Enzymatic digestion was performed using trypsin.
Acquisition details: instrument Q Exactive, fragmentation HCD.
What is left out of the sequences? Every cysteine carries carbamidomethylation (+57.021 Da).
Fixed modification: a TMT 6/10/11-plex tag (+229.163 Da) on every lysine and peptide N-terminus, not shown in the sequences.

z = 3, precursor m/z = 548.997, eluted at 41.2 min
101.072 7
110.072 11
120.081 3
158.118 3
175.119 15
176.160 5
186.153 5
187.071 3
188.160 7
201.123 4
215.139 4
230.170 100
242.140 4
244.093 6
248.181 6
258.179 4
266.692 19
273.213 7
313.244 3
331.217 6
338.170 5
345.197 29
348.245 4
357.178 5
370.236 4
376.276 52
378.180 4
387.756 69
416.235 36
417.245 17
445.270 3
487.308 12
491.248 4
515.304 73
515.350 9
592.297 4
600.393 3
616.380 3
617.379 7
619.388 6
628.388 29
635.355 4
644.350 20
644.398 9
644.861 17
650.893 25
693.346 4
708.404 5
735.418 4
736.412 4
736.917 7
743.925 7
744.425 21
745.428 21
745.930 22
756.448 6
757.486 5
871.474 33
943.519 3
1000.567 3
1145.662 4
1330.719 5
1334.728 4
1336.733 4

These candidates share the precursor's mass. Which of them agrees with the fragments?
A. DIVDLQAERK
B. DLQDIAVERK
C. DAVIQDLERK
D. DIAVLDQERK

Select C (DAVIQDLERK).

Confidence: confident
Peak assignments: 230.17 intact tag; 515.30 b3; 387.76 y4++; 376.28 y1; 416.24 b2; 871.47 b6; 345.20 b1; 628.39 b4; 650.89 y9++; 266.69 y2++; 487.31 a3; 644.40 y3-NH3; 515.35 y2-NH3; 101.07 Imm-Q; 244.09 int(QD); 331.22 y3++; 756.45 b5; 357.18 int(IQD); 635.36 b9++; 258.18 y2-NH3++; 1000.57 y6-NH3; 445.27 y5++; 600.39 a4